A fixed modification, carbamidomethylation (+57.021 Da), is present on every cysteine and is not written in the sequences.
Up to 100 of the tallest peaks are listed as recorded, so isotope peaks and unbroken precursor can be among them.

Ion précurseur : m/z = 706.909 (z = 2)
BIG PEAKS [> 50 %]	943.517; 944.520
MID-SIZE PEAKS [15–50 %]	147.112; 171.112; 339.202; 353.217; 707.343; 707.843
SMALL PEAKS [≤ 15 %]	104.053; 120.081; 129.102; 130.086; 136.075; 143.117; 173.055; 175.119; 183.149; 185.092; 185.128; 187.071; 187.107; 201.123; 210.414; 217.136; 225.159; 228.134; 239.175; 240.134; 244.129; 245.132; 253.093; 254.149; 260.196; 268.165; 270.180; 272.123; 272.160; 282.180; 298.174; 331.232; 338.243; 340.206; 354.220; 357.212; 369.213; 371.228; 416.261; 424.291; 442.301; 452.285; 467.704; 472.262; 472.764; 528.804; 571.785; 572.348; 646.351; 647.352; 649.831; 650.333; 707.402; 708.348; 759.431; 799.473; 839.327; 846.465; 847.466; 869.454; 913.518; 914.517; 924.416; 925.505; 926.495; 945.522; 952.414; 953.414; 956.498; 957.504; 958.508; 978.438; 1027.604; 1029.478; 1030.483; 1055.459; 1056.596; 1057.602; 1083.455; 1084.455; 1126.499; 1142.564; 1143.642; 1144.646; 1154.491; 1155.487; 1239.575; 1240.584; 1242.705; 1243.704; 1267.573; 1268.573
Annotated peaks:
y1 +R 175.119
y3 +IQ 416.261
y5 +TE 646.351
y6 +I 759.431
y7 +S 846.465
y8 +P 943.517
y8++ 472.262
y9 +L 1056.596
y9++ 528.804
y10 +S 1143.642
y11 +V 1242.705
b2 +AV 171.112
b3 +V 270.180
b4 +S 357.212
y8-H2O 925.505
y8-NH3 926.495
b4-H2O 339.202
b5-H2O 452.285
a2 143.117
PS internal 185.092
VS internal 187.107
SL internal 201.123
SLP internal 298.174
b4-H2O isotope 340.206
y8++ isotope 472.764
y5 isotope 647.352
y7 isotope 847.466
y8 isotope 944.520
y8 2nd isotope 945.522
y9 isotope 1057.602
y10 isotope 1144.646
y11 isotope 1243.704
ID: AVVSLPSITEIQR
Assignment confidence: confident
Formula: C62H109N17O20
Explained intensity: 48%
Cleavages seen: 9 of 12
From protein: Transmembrane protein 43-like (LOC116301455, A0A6P8IIM9)
Location: 77-89
Observed mass: 1411.803 Da
Order not fixed by the main ion series: A1-V2, T9-E10, I11-Q12

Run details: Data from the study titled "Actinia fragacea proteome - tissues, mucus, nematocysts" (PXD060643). The origin of the sample is Actinia fragacea. Digestion of the proteins employed trypsin. The data come from Q Exactive HF.